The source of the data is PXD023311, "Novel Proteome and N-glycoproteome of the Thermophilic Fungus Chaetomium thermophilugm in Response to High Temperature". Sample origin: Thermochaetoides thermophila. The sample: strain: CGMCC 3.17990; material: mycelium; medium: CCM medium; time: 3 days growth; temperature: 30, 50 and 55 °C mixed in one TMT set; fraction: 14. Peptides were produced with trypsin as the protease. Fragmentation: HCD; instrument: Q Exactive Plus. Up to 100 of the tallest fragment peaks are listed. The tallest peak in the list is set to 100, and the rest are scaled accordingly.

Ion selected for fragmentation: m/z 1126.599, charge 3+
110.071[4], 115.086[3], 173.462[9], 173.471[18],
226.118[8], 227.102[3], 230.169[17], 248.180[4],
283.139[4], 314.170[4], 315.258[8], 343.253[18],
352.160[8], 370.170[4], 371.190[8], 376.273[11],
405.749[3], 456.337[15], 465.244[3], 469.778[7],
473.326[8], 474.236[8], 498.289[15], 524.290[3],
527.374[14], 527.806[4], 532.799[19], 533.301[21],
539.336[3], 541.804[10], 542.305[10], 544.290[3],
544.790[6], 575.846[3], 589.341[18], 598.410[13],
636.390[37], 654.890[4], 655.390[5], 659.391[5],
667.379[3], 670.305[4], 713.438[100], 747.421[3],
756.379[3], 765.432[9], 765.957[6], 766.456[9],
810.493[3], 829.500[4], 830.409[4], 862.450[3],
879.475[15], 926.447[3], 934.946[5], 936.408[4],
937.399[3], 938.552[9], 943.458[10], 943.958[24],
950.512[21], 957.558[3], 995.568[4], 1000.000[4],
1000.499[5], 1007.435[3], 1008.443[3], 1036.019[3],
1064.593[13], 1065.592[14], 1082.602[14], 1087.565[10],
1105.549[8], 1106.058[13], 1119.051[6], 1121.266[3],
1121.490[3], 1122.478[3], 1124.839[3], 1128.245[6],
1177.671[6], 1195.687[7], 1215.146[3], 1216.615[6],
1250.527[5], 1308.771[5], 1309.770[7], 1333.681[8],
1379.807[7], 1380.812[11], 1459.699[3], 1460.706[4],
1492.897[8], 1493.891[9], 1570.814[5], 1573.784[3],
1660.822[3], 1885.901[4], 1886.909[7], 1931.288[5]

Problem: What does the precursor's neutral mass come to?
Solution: Computed: 3376.775 Da. Method: (m/z − 1.00728) × 3.

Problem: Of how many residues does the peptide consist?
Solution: Peptide length = 27 residues.

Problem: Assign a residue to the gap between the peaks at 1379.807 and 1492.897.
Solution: The gap is 113.090, which matches leucine or isoleucine (L/I), residue mass 113.084.

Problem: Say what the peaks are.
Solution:
b5	713.438
y3	636.390
y6	950.512
b1	343.253
whole tag	230.169
b2	456.337
y5	879.475
b9	1082.602
b3	527.374
b9-H2O M+1	1065.592
b4	598.410
b9-H2O	1064.593
y1	376.273
b12 M+1	1380.812
y7	1087.565
y14^2	943.458
b13 M+1	1493.891
b7	938.552
y4	765.432
a1	315.258
internal IAAD	371.190
b13	1492.897
internal PQ	226.118
b11 M+1	1309.770
b10	1195.687
y14 M+1	1886.909
b12	1379.807
y8	1216.615
b10-H2O	1177.671
y15^2 M+1	1000.499
y14-NH3^2	934.946
b11	1308.771
internal PQGS	370.170
y14	1885.901
y10 M+1	1460.706
internal PQG	283.139
y15^2	1000.000
Imm-H	110.071
b8	995.568
internal PESLNE	670.305
y12^2	830.409
y10	1459.699
y2	539.336
internal PE	227.102
y4-H2O	747.421
b6	810.493
y7^2	544.290
y5-NH3	862.450

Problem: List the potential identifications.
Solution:
  [+229.1629]-IIAADPQGSILALPESLNEEHANEPYK[+229.1629] [99%]

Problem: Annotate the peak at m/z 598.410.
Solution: The m/z 598.410 peak is b4, meaning the first 4 residues (IIAA), charge 1+.

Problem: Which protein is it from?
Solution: Cystathionine beta-synthase (CTHT_0022050, G0S402, Chaetomium thermophilum), residues 222 to 248.

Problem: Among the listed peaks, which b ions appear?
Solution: b1, b2, b3, b4, b5, b6, b7, b8, b9, b10, b11, b12 and b13.

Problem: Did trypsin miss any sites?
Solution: The peptide contains none.